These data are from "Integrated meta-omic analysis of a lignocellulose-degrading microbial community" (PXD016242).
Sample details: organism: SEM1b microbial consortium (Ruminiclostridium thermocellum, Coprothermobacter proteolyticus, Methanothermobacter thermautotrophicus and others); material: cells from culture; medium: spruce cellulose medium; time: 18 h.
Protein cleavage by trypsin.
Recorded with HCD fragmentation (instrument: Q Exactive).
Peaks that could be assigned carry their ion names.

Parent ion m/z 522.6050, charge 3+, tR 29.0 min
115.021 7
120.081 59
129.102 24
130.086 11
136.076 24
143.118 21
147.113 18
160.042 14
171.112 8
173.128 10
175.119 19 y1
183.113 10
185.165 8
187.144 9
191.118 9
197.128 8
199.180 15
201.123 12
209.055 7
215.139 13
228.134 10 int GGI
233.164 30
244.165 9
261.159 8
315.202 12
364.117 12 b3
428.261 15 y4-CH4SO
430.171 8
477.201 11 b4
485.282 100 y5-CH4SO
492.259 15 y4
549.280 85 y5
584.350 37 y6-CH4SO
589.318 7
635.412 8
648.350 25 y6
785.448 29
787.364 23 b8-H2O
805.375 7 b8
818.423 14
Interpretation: TDM(ox)LLGTGLVGGIM(ox)R
Probability: 0.99
Bond coverage: 7 of 14
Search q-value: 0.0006
Observed mass: 1564.793 Da
Order not shown by the fragments: T1-M3, L5-G8, G12-M14